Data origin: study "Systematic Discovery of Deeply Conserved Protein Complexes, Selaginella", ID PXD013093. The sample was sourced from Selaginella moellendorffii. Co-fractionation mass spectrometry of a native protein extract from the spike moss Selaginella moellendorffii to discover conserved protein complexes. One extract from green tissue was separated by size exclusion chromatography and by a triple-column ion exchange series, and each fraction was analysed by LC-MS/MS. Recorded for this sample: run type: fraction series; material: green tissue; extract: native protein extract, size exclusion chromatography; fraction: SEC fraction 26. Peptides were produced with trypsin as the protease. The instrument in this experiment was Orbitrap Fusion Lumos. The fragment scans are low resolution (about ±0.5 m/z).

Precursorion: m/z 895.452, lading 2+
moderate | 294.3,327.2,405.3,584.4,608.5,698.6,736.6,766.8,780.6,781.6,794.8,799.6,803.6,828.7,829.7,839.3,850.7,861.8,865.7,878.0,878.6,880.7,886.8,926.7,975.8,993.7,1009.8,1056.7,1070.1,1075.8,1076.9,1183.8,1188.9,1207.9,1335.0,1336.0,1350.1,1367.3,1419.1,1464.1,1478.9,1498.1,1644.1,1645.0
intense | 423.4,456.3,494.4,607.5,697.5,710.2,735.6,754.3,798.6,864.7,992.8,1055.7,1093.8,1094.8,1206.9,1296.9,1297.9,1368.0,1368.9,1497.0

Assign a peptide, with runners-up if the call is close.
  (ac)-AAAAEQLTQEQLAEFK: 99%

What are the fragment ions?
1296.9 [b12]; 1093.8 [y9]; 1368.0 [b13]; 697.5 [b7]; 864.7 [y7]; 1055.7 [b10]; 1368.9 [b13 M+1]; 1297.9 [b12 M+1]; 798.6 [b8]; 494.4 [y4]; 423.4 [y3]; 992.8 [y8]; 607.5 [y5]; 1497.0 [b14]; 735.6 [y6]; 1206.9 [y10]; 1094.8 [y9 M+1]; 456.3 [b5]; 1498.1 [b14 M+1]; 1056.7 [b10 M+1]; 1335.0 [y11]; 865.7 [y7 M+1]; 584.4 [b6]; 294.3 [y2]; 839.3 [y15++]; 1644.1 [b15]; 698.6 [b7 M+1]; 926.7 [b9]; 1183.8 [b11]; 1207.9 [y10 M+1]; 780.6 [b8-H2O]; 993.7 [y8 M+1]; 1188.9 [y10-H2O]; 799.6 [b8 M+1]; 886.8 [p-H2O++]; 736.6 [y6 M+1]; 1464.1 [y12]; 1645.0 [b15 M+1]; 1075.8 [y9-H2O]; 608.5 [y5 M+1]; 975.8 [y8-NH3]; 803.6 [y14++]; 794.8 [y14-H2O++]; 1336.0 [y11 M+1]; 1478.9 [b14-H2O]

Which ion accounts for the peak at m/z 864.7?
The peak at m/z 864.7 is assigned to y7, which represents the last 7 residues (EQLAEFK), charge 1+.

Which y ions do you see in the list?
y2, y3, y4, y5, y6, y7, y8, y9, y10, y11, y12, y14 and y15.